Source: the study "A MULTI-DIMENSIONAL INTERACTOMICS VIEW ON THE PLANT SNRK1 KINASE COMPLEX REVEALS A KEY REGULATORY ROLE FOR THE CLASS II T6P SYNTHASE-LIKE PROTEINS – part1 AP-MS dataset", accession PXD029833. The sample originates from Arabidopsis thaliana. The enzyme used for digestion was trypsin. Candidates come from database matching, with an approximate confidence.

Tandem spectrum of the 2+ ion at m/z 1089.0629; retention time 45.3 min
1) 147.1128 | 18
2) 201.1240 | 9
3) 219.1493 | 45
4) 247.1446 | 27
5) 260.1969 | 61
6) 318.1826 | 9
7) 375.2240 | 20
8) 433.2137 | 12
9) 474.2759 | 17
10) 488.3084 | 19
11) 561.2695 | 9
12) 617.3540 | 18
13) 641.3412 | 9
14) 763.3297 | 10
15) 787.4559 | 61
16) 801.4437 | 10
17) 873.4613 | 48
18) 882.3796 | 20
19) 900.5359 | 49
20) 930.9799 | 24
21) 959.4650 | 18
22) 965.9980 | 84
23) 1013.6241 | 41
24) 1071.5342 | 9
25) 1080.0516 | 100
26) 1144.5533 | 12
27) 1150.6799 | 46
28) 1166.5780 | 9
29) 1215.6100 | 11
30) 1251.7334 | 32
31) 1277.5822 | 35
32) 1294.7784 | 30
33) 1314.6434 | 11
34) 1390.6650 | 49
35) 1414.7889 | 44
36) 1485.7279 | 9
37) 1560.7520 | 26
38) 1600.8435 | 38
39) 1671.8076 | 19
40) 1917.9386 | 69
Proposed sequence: FVADGSGEYTHLLGLELDLK (almost certain)
Monoisotopic mass: 2176.1052 Da
Cleavages seen: 15 of 19
Observed mass: 2176.111 Da
Order not fixed by the main ion series: F1-V2, G5-S6, G7-E8, G14-L15
Fragment annotation: 1080.0516 = p-H2O^2+; 965.9980 = y18^2+; 1917.9386 = b18; 787.4559 = y7; 260.1969 = y2; 900.5359 = y8; 1390.6650 = b13; 1150.6799 = y10; 219.1493 = a2; 1414.7889 = y12; 1013.6241 = y9; 1600.8435 = y14; 1277.5822 = b12; 1251.7334 = y11; 247.1446 = b2; 1560.7520 = b15; 375.2240 = y3; 1671.8076 = b16-H2O; 488.3084 = y4; 147.1128 = y1; 617.3540 = y5; 959.4650 = b18^2+; 433.2137 = b4; 763.3297 = b8; 318.1826 = b3